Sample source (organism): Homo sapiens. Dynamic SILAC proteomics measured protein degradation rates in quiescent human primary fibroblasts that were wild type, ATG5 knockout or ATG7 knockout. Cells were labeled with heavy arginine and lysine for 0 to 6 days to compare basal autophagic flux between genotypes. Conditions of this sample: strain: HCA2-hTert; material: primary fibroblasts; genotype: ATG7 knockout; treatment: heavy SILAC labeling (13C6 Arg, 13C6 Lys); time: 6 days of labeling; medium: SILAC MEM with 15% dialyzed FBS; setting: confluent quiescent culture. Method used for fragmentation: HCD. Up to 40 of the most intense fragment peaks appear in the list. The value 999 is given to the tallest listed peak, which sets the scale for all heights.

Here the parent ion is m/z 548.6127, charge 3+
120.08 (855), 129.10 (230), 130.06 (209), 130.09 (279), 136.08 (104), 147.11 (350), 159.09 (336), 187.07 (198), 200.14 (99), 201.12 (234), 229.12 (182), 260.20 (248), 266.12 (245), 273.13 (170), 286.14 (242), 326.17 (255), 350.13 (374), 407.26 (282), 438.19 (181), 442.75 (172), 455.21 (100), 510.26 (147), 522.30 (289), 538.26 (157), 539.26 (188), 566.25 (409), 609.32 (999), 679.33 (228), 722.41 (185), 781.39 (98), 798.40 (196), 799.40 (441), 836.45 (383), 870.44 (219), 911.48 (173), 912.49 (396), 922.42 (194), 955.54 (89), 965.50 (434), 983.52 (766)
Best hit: NWHQLENLSN[Deamidated]FIK
ID confidence: confident, 99%
Modified residues: deamidation on N10
Calculated mass: 1642.8104 Da
Precursor mass error: +3.6 ppm
Share of listed intensity explained: 57%
Protein's organism: Homo sapiens
Precursor neutral mass: 1642.816 Da
Labelled peaks:
120.08 855 immonium F
129.10 230 y1-H2O+
130.06 209 ?
130.09 279 y1-NH3+
136.08 104 ?
147.11 350 y1+
159.09 336 immonium W
187.07 198 ?
200.14 99 ?
201.12 234 int(LS)
229.12 182 ?
260.20 248 y2+
266.12 245 int(HQ)
273.13 170 a2+
286.14 242 ?
326.17 255 ?
350.13 374 int(SN[Deamidated]F)
407.26 282 y3+
438.19 181 b3+
442.75 172 ?
455.21 100 ?
510.26 147 ?
522.30 289 y4+
538.26 157 ?
539.26 188 ?
566.25 409 b4+
609.32 999 y5+
679.33 228 b5+
722.41 185 y6+
781.39 98 ?
798.40 196 ?
799.40 441 ?
836.45 383 y7+
870.44 219 ?
911.48 173 ?
912.49 396 ?
922.42 194 b7+
955.54 89 ?
965.50 434 ?
983.52 766 ?